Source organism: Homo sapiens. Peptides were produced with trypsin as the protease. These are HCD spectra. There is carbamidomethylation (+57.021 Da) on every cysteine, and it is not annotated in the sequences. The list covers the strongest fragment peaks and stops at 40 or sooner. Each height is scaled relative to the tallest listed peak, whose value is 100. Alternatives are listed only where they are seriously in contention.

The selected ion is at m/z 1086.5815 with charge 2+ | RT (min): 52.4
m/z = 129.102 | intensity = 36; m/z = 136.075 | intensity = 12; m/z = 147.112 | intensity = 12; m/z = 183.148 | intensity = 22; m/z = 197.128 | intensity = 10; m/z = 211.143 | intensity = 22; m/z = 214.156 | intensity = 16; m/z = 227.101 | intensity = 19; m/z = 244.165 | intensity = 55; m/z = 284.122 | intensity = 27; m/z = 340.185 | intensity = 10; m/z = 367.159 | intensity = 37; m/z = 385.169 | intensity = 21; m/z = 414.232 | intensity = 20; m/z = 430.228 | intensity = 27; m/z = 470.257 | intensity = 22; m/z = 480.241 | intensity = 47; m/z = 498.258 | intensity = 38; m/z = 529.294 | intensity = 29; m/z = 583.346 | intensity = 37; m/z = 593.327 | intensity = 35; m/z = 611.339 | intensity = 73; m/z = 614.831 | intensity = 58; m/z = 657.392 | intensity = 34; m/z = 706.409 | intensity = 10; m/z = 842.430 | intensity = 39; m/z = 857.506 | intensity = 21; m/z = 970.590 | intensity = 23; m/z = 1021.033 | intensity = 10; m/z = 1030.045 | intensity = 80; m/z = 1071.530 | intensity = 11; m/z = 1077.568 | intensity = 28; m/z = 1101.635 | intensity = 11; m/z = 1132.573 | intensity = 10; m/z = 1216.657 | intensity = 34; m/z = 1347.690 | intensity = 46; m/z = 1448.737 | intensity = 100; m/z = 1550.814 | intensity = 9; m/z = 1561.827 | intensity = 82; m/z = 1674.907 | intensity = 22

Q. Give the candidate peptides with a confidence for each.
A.
* IPEGTILTMDMLTVKVGEPK (confidence 0.99)

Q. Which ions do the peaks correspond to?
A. y13 (1448.737), y14 (1561.827), y19 2+ (1030.045), b6 (611.339), y2 (244.165), b5-H2O (480.241), y12 (1347.690), b5 (498.258), a6 (583.346), y1-H2O (129.102), b6-H2O (593.327), y11 (1216.657), y6 (657.392), y5 (529.294), parent-H2O 2+ (1077.568), y4 (430.228), int. PEG (284.122), y9 (970.590), b2 (211.143), a5 (470.257), y15 (1674.907), a2 (183.148), y8 (857.506), int. PEGT (385.169), int. KVGE (414.232), int. PE (227.101), y1 (147.112), b10 (1071.530), y10 (1101.635), b7-H2O (706.409), y19-H2O 2+ (1021.033), b3 (340.185)

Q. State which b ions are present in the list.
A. b2, b3, b5, b6 and b10.

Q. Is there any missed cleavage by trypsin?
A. Missed cleavage count: 1; located after K15.

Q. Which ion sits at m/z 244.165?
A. The peak at m/z 244.165 comes from y2, that is, the last 2 residues (PK), charge 1+.

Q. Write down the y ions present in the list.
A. y1, y2, y4, y5, y6, y8, y9, y10, y11, y12, y13, y14, y15 and y19.